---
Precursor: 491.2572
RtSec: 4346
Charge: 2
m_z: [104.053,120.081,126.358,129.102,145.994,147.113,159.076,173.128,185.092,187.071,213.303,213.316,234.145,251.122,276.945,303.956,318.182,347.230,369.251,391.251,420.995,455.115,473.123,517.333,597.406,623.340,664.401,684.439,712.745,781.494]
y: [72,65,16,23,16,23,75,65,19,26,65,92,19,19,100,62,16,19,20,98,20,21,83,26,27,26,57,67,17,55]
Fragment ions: y1 = 147.113 | y2 = 234.145 | y3 = 347.230 | y5 = 517.333 | y6 = 664.401 | b2 = 187.071 | y1-H2O = 129.102 | a2 = 159.076 | int. FGI = 318.182 | imm M = 104.053 | imm F = 120.081
Peptide call: DAMFGILSK (firm)
Calculated monoisotopic mass: 980.5001 Da
Cleavages seen: 6 of 8
Precursor neutral mass: 980.500 Da
Residues whose order the peaks leave open: D1-A2, G5-I6

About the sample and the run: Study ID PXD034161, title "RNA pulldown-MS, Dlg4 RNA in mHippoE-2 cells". The sample analysed here came from Mus musculus. The sample: strain: mHippoE-2; material: hippocampal cell line lysate; extract: RNA pulldown, streptavidin-agarose, biotin elution. The peptides result from digestion with trypsin. Instrument used: Q Exactive HF.